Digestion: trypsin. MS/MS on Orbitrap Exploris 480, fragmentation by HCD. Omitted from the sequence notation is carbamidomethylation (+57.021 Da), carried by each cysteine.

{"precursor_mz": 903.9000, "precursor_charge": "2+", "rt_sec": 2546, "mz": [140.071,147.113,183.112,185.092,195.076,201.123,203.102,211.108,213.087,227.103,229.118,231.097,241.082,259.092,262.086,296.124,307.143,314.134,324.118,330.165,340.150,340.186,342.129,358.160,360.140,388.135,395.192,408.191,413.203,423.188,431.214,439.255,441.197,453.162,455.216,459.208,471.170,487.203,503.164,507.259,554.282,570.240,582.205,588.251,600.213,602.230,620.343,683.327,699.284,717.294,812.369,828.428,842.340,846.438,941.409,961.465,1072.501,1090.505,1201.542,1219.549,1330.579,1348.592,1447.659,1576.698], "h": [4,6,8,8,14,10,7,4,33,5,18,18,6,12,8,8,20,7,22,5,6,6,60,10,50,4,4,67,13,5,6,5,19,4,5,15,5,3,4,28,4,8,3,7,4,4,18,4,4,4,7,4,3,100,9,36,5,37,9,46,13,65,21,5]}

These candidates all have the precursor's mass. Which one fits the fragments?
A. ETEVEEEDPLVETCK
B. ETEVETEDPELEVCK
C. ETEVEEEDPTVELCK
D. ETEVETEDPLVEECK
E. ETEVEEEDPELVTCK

Choice E (ETEVEEEDPELVTCK). The b and y ions that match come to 15 for A, 10 for B, 14 for C, 10 for D and 17 for E.

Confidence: secure
Labelled peaks: 147.113 y1, 183.112 internal VT-H2O, 201.123 internal VT, 203.102 a2, 211.108 internal EV-H2O, 213.087 b2-H2O, 227.103 internal PE, 229.118 internal EV, 231.097 b2, 241.082 internal EE-H2O, 259.092 internal EE, 262.086 internal TC, 307.143 y2, 330.165 internal TEV, 340.150 internal EVE-H2O, 340.186 internal PEL, 342.129 b3-H2O, 358.160 internal EVE, 360.140 b3, 388.135 internal EEE, 408.191 y3, 431.214 a4, 439.255 internal PELV, 441.197 b4-H2O, 455.216 internal DPEL, 459.208 b4, 471.170 internal EEDP, 487.203 internal EVEE, 503.164 internal EEED, 507.259 y4, 570.240 b5-H2O, 588.251 b5, 620.343 y5, 699.284 b6-H2O, 717.294 b6, 828.428 y7-H2O, 846.438 y7, 961.465 y8, 1072.501 y9-H2O, 1090.505 y9, 1201.542 y10-H2O, 1219.549 y10, 1330.579 y11-H2O, 1348.592 y11, 1447.659 y12, 1576.698 y13